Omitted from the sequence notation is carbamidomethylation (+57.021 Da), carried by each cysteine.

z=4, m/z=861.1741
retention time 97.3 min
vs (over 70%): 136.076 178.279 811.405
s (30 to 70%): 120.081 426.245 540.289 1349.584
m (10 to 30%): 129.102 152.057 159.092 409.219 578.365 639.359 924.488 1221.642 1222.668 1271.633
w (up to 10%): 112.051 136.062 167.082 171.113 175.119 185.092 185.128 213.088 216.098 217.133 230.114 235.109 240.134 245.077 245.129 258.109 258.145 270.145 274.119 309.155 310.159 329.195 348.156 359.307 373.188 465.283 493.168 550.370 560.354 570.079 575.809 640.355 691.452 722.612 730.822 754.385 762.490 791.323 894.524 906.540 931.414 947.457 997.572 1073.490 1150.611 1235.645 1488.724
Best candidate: ILHTLLASGEDALDFTQESEPSYIGDVNPPGR - 0.99
Molecular formula: C151H233N39O53 | Calculated mass: 3440.6736 Da | Matched intensity: 59% | Bond coverage: 16 of 31 | Protein's organism: Mus musculus | Precursor neutral mass: 3440.667 Da
Matched peaks: 120.081 imm F, 136.076 imm Y, 167.082 internal-PS-H2O, 171.113 internal-IG, 175.119 y1+, 185.092 internal-PS, 185.128 internal-LA, 216.098 internal-ASG, 230.114 internal-TQ, 245.077 internal-ED, 258.109 internal-QE, 309.155 internal-NPP, 329.195 y3+, 348.156 internal-PSY, 409.219 y4-NH3+, 426.245 y4+, 465.283 b4+, 540.289 y5+, 550.370 a5+, 560.354 b5-H2O+, 575.809 b11++, 578.365 b5+, 639.359 y6+, 691.452 b6+, 754.385 y7+, 762.490 b7+, 811.405 y8+, 906.540 b9+, 924.488 y9+, 1150.611 b11+, 1221.642 b12+, 1271.633 y12+

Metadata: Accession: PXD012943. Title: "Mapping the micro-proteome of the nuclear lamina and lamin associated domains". The sample is from Mus musculus. Proximity labelling (BioID with BioSITe peptide enrichment) in mouse fibroblasts maps proteins at the nuclear lamina and lamin-associated domains (LADs). Cells expressing BirA-m6A-tracer with DD-Dam-LMNB1 were grown with or without shield-1 ligand, and compared with LAP2β-BioID and BirA-m6A-tracer-only controls. Nuclei isolated, lysed in urea, trypsin digested, biotinylated peptides enriched with anti-biotin antibody (BioSITe), C18 desalted; nanoLC-MS/MS on Orbitrap Fusion Lumos, 95 min gradient, HCD. Enzyme used for proteolysis: trypsin. Frag. method: HCD.